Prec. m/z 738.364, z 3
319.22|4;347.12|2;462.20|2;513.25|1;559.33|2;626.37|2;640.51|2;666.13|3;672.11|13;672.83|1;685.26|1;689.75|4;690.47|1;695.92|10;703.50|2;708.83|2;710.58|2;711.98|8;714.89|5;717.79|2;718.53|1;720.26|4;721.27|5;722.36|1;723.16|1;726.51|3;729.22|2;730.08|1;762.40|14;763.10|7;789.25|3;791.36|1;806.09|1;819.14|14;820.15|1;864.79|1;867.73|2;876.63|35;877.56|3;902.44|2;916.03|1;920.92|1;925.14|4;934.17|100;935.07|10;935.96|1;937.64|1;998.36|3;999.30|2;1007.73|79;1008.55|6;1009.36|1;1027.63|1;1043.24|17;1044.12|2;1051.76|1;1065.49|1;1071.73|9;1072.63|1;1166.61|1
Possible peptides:
1. AGAFDDLTE(+14.02)LTYLYLDHNK (80%)
Annotated peaks:
319.22,a4
559.33,b6-H2O
640.51,y10²⁺
672.11,y16³⁺ or b7-H2O
695.92,y17³⁺
711.98,y11²⁺
714.89,y18³⁺
762.40,y12²⁺
789.25,y6
819.14,y13²⁺
876.63,y14²⁺
902.44,y7
925.14,y15-H2O²⁺
934.17,y15²⁺
1007.73,y16²⁺
1043.24,y17²⁺
1071.73,y18²⁺

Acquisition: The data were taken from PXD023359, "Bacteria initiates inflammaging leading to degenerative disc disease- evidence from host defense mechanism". Species: Homo sapiens. Recorded for this sample: clinical group: herniated disc. Proteins were subjected to digestion with trypsin. Fragment spectra were generated by CID and measured on LTQ Orbitrap Velos. Low-resolution MS/MS; allow 0.5 m/z on fragment masses.